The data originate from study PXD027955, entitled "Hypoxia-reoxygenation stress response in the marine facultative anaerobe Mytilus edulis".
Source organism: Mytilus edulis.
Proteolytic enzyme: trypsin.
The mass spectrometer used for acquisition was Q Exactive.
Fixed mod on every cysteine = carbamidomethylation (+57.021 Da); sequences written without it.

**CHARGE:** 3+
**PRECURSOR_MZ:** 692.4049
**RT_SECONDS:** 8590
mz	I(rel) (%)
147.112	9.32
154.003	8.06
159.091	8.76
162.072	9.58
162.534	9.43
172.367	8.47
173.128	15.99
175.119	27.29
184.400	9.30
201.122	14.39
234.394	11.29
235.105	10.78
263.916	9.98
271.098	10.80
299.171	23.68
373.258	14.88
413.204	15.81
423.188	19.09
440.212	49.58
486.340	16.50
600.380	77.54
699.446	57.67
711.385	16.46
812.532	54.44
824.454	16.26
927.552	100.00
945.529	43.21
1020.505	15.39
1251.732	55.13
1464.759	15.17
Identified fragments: y1 175.119; y3 373.258; y4 486.340; y5 600.380; y6 699.446; y7 812.532; y8 927.552; y11 1251.732; b3 299.171; b7 711.385; b8 824.454; int. PNLD 440.212
ID: IQGLNGQLPNLDLVNLVVR (confidence 99%)
PTMs: none
Molecular formula: C92H159N27O27
Calculated mass: 2074.1899 Da
Matched intensity: 68%
Bond coverage: 10 of 18
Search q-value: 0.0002
Stretches of unproven order: I1-G3, L4-Q7, P9-L11